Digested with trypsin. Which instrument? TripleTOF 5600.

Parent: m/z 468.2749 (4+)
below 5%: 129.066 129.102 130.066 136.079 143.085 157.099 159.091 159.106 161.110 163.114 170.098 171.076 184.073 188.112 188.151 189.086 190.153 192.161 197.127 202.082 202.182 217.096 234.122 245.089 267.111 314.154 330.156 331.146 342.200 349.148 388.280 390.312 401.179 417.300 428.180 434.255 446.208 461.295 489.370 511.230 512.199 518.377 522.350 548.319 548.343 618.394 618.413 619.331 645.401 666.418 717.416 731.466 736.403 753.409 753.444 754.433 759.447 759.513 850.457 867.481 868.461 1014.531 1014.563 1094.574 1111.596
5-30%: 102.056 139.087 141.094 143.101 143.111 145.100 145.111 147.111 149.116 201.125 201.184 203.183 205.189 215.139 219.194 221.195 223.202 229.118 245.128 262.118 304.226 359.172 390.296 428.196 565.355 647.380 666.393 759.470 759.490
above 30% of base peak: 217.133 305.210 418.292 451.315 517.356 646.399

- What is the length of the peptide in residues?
  Length: 11 residues.

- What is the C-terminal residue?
  Lysine, written K.

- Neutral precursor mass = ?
  1869.070 Da, from (m/z − 1.00728) × 4.

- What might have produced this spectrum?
  (itraq8)-IVEIPFNSTNK(itraq8)
Certainty: confident

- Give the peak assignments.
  [(451.315, "y1"), (565.355, "y2"), (666.418, "y3"), (753.444, "y4"), (867.481, "y5"), (1014.563, "y6"), (1111.596, "y7"), (418.292, "b1"), (517.356, "b2"), (646.399, "b3"), (759.490, "b4"), (548.343, "y2-NH3"), (736.403, "y4-NH3"), (850.457, "y5-NH3"), (1094.574, "y7-NH3"), (390.296, "a1"), (489.370, "a2"), (618.413, "a3"), (342.200, "int VEI"), (349.148, "int FNS"), (359.172, "int PFN"), (102.056, "imm E"), (305.210, "tag ion")]

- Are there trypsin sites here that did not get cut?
  No missed sites.

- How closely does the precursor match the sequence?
  Against the calculated m/z of 468.2778, the error is -6.2 ppm.

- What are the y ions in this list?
  y1, y2, y3, y4, y5, y6 and y7.

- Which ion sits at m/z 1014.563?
  You are looking at y6 at m/z 1014.563, which corresponds to the last 6 residues (FNSTNK), charge 1+.